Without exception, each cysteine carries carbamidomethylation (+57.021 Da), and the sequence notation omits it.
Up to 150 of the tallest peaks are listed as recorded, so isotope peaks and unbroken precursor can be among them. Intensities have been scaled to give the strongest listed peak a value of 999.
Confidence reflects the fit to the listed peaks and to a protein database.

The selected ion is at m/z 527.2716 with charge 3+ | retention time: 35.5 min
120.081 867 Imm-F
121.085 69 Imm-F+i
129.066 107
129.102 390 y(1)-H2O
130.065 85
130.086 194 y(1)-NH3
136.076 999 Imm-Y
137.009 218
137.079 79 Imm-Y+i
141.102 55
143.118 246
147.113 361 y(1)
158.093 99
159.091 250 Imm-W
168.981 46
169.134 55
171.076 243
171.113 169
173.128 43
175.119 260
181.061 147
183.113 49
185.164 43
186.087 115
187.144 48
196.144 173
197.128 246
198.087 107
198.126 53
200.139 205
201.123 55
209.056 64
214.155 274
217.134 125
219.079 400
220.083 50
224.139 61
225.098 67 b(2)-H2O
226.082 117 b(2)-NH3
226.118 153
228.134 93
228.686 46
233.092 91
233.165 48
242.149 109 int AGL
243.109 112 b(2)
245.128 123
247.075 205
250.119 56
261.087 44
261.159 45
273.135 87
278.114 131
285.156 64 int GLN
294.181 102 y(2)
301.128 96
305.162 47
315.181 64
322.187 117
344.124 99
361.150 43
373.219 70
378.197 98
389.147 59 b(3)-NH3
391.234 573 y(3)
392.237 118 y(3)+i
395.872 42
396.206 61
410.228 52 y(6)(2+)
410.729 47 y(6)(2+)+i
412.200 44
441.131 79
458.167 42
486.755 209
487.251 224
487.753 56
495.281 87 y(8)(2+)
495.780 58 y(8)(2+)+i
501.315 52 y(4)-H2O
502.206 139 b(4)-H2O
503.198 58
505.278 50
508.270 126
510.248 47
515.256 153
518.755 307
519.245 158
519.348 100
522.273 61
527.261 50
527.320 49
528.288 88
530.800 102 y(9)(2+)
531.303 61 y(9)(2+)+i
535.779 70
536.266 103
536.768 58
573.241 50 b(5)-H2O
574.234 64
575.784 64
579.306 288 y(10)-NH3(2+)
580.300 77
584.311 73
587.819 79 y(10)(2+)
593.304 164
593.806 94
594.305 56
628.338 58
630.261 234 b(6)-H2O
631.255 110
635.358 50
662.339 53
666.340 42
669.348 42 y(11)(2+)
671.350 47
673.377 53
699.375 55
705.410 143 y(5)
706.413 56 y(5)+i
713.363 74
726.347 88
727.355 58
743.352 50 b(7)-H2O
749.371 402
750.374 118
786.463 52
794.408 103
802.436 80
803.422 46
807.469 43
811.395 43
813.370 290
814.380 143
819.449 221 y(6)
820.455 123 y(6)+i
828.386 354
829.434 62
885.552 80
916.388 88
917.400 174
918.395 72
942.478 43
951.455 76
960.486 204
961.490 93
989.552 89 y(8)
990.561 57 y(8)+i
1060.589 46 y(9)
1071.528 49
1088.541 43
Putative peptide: QNYNAGLNWKPFK - 99%
Precursor mass error: -0.8 ppm; Backbone bonds with an ion: 9 of 12; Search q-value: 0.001

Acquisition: Proteolysis: trypsin. Precursors were fragmented using HCD; instrument: Q Exactive HF.